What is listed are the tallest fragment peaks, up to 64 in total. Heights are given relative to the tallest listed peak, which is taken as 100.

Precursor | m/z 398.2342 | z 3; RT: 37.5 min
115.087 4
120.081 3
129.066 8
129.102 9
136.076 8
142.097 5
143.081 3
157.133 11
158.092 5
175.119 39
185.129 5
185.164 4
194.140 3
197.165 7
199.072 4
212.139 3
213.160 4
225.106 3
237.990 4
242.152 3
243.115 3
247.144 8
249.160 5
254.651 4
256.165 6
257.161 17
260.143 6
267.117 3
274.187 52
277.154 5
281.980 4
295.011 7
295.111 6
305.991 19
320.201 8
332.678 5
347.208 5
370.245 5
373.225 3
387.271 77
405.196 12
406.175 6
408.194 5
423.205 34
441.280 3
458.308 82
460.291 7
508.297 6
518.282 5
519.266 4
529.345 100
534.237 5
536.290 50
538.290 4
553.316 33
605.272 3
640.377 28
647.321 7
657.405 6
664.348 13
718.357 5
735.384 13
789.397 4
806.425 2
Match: KMYLQAAIVR
Assignment confidence: near certain
Molecular formula: C54H93N15O13S | Monoisotopic mass: 1191.6798 Da | Explained intensity: 81% | Bond coverage: 8 of 9 | Protein: Cullin-2 (CUL2, Q13617) | Location: 677-686 | Species: Homo sapiens | Precursor neutral mass: 1191.681 Da | Residues the ladder does not order: K1-M2
Peaks accounted for:
int(AA-CO)	115.087
immonium Y	136.076
int(AA)	143.081
int(AI-CO)	157.133
y1-NH3	158.092
y1	175.119
int(AI)	185.129
int(IV-CO)	185.164
y3++	194.140
int(IV)	213.160
int(LQ)	242.152
b2-NH3	243.115
int(YL-CO)	249.160
int(AAI)	256.165
y2-NH3	257.161
b2	260.143
int(MY-CO)	267.117
y2	274.187
int(YL)	277.154
int(MY)	295.111
b5++	332.678
y3-NH3	370.245
y3	387.271
b3-H2O	405.196
b3-NH3	406.175
int(MYL)	408.194
b3	423.205
y4-NH3	441.280
y4	458.308
a4	508.297
b4-H2O	518.282
b4-NH3	519.266
y5	529.345
b4	536.290
y6-NH3	640.377
b5-NH3	647.321
y6	657.405
b5	664.348
b6-NH3	718.357
b6	735.384
b7-NH3	789.397
b7	806.425

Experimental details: Taxon: Homo sapiens. Cleavage enzyme: trypsin. Note that fragmentation was by HCD.